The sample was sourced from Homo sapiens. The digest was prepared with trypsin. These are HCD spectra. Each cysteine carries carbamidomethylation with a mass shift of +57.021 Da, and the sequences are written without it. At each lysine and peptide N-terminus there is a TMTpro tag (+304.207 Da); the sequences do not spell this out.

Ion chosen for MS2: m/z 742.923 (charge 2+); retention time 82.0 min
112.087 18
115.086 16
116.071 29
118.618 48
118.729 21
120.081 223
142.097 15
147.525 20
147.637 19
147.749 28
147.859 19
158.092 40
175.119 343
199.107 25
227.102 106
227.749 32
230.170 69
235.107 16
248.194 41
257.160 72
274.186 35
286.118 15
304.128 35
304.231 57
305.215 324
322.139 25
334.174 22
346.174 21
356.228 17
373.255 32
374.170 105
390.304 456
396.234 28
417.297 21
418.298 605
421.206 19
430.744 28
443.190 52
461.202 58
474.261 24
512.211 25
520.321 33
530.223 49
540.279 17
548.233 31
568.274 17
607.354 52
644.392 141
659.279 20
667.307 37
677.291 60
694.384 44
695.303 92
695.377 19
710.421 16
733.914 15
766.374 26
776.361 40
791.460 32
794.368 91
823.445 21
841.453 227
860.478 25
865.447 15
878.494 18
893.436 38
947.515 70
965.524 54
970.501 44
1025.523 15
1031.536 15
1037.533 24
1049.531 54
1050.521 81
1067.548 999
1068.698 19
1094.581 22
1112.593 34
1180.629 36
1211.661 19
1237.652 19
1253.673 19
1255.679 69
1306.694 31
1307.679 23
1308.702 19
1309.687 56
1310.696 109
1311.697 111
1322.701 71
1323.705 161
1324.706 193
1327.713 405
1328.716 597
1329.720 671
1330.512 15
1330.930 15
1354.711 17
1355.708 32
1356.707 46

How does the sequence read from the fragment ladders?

Precursor m/z 742.923 at 2+ works out to 1483.831 Da neutral mass.

y series | from C-terminus | start H2O + H+ (19.018):
y1 175.119: +156.101 = R
y2 274.186: +99.067 = V
y3 373.255: +99.069 = V
y4 520.321: +147.066 = F
y5 607.354: +87.033 = S
y6 694.384: +87.030 = S
y7 841.453: +147.069 = F
y8 970.501: +129.048 = E
y9 1067.548: +97.047 = P
Gap between the last y ion and the whole peptide (MH+): 417.29 = L/I with the terminal +304.21

The b series goes from the N-terminus, and its starting value is a proton (1.007):
b1 418.298: +417.291 = L/I with the terminal +304.21
b3 644.392: +226.094 = maybe E + P; order not shown
b4 791.460: +147.068 = F
b5 878.494: +87.034 = S
b6 965.524: +87.030 = S
b7 1112.593: +147.069 = F
b8 1211.661: +99.068 = V
Gap between the last b ion and the whole peptide (MH+, less water): 255.17 = maybe R + V; order not shown

Record: peptide IPEFSSFVVR, matched; mass 1483.836 Da, calculated. Telling L from I takes more than these masses.

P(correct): 99%
Fragment matches: y1 +R at 175.119; y2 +V at 274.186; y3 +V at 373.255; y4 +F at 520.321; y5 +S at 607.354; y6 +S at 694.384; y7 +F at 841.453; y8 +E at 970.501; y9 +P at 1067.548; b1 +I at 418.298; b3 +PE at 644.392; b4 +F at 791.460; b5 +S at 878.494; b6 +S at 965.524; b7 +F at 1112.593; b8 +V at 1211.661; y1-NH3 at 158.092; y2-NH3 at 257.160; y3-NH3 at 356.228; y7-H2O at 823.445; y9-H2O at 1049.531; y9-NH3 at 1050.521; b5-H2O at 860.478; b6-H2O at 947.515; b7-H2O at 1094.581; a1 at 390.304; precursor-H2O++ at 733.914; int(PE-CO) at 199.107; int(PE) at 227.102; int(FS) at 235.107; int(FSS-H2O) at 304.128; int(FSS) at 322.139; int(SFV) at 334.174; int(PEF) at 374.170; int(SSFV) at 421.206; int(PEFS) at 461.202; int(PEFSS) at 548.233; int(PEFSSF) at 695.303; Imm-R-NH3 at 112.087; Imm-F at 120.081; cleaved tag at 305.215